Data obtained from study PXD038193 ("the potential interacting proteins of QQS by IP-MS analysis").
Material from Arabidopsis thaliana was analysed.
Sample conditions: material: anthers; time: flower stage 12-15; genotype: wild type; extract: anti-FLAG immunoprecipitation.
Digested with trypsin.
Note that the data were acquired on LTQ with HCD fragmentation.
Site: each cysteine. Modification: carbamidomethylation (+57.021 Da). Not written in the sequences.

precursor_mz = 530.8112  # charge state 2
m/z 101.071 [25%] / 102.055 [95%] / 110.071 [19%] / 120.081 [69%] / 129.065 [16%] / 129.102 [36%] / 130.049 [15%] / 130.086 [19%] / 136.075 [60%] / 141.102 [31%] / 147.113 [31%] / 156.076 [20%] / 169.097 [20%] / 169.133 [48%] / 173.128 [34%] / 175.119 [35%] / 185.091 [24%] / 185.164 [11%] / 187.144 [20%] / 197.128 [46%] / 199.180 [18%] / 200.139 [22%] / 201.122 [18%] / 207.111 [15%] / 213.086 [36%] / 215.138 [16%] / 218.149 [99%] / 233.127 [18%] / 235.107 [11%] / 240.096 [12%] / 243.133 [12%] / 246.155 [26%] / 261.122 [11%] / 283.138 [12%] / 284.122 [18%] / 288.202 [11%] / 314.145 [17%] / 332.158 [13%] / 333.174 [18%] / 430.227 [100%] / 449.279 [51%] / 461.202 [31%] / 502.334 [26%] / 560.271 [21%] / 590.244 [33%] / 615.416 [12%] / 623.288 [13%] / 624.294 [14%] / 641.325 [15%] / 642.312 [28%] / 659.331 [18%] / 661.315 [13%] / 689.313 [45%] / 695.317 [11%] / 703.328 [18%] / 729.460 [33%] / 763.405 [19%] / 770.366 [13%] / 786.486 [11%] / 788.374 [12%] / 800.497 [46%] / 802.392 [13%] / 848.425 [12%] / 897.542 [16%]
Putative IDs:
* YPANITLLR (0.99)
Mods: none
Chemical formula: C49H81N13O13
Calculated mass: 1059.6077 Da
Precursor mass error: +0.2 ppm
Intensity explained: 21%
Stretches of unproven order: T6-L7
Peak annotations:
* 136.075 = Y immonium
* 175.119 = y1
* 233.127 = a2
* 261.122 = b2
* 283.138 = internal-PAN
* 288.202 = y2
* 314.145 = b3-H2O
* 332.158 = b3
* 449.279 = y8++
* 502.334 = y4
* 615.416 = y5
* 729.460 = y6
* 800.497 = y7
* 897.542 = y8
Looks chimeric with: VPSFEELEQTPDAK/3 at m/z 530.59, with y1 147.113, b2 197.128, y2 218.149, y3 333.174, y4 430.227, b5 560.271, y6 659.331, b6 689.313, y7 788.374, b7 802.392